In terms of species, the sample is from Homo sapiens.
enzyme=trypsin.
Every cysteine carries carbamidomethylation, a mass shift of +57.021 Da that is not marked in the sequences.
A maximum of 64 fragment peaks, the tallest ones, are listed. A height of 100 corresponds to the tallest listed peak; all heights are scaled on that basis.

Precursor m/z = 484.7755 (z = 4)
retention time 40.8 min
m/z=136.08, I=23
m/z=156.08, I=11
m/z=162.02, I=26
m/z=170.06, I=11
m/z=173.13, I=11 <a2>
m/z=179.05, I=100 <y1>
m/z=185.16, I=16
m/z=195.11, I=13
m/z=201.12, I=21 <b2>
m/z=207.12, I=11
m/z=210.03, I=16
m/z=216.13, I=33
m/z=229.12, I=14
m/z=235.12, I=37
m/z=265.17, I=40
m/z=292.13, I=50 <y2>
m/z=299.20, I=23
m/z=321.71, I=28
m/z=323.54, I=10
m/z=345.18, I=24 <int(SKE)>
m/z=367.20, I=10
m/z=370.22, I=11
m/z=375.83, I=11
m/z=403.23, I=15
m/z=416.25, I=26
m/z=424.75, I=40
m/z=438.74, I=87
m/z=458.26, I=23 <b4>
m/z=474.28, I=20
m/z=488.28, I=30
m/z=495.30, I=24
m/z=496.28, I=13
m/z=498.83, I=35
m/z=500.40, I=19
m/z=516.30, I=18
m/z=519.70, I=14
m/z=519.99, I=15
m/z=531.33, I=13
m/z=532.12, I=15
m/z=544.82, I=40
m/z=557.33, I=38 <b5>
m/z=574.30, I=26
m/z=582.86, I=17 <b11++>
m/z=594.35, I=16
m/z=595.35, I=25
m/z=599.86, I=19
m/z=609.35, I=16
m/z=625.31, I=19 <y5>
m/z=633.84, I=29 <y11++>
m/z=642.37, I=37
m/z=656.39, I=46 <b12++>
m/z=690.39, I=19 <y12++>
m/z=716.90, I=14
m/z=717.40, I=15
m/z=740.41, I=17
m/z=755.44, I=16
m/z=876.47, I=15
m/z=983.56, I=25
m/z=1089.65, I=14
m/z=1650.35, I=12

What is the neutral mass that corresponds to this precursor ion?
That works out to 1935.073 Da: (m/z − 1.00728) × 4.

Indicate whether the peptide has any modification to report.
No, nothing to report.

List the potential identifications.
ISKEVLAGRPLFPHVLC
Confidence: confident, 99%

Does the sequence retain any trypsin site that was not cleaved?
After K3; 1 in total.

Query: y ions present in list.
y1, y2, y5, y11 and y12.

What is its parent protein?
Heterogeneous nuclear ribonucleoprotein U (HNRNPU, Q00839), residues 434 to 450.